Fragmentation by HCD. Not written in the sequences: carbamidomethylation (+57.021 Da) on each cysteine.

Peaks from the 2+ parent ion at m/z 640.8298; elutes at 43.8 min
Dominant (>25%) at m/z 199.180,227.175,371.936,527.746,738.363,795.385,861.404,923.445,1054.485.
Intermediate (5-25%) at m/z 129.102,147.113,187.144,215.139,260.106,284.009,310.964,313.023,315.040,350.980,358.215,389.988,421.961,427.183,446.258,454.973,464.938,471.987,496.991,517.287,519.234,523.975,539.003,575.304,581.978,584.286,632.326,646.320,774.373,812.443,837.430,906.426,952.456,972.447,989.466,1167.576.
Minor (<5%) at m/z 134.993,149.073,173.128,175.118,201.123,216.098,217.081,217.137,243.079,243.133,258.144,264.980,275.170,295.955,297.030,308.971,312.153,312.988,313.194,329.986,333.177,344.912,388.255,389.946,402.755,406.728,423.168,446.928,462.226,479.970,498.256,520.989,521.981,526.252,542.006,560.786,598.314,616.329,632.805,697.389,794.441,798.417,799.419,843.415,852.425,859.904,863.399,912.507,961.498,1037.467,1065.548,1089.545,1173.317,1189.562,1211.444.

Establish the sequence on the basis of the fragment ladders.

For precursor m/z 640.8298 and charge 2+: neutral mass 1279.645 Da.

y series, C-terminal residue first, counted from water plus a proton (19.018):
y1 147.113: +128.095 = K
y2 275.170: +128.057 = Q
y3 388.255: +113.085 = L/I
y5 632.326: +244.071 = a gap (could be D + E, or M(+15.99) + P, in either order)
y6 795.385: +163.059 = Y
y7 923.445: +128.060 = Q
y8 1054.485: +131.040 = M
y9 1167.576: +113.091 = L/I
From the end of the y ladder to the whole peptide (MH+): 113.08 = L/I

The b ladder begins at 1.007 (a proton) and is read from the N-terminus:
b2 227.175: +226.168 = perhaps L/I + L/I
b3 358.215: +131.040 = M

That gives LLMQY[gap 244.071]LQK; these steps do not settle the rest. L = Leu or Ile.

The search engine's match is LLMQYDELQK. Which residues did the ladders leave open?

The gap of 244.071 is DE, calculated 244.070.
The whole peptide comes to 1279.648 Da, against 1279.645 measured.

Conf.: 0.99
Fragment annotation:
- 147.113: y1
- 275.170: y2
- 388.255: y3
- 632.326: y5
- 795.385: y6
- 923.445: y7
- 462.226: y7²⁺
- 1054.485: y8
- 527.746: y8²⁺
- 1167.576: y9
- 584.286: y9²⁺
- 227.175: b2
- 358.215: b3
- 129.102: y1-H2O
- 258.144: y2-NH3
- 906.426: y7-NH3
- 1037.467: y8-NH3
- 519.234: y8-NH3²⁺
- 989.466: b8-NH3
- 199.180: a2
- 215.139: int. EL-CO
- 243.133: int. EL
- 260.106: int. MQ
- 423.168: int. MQY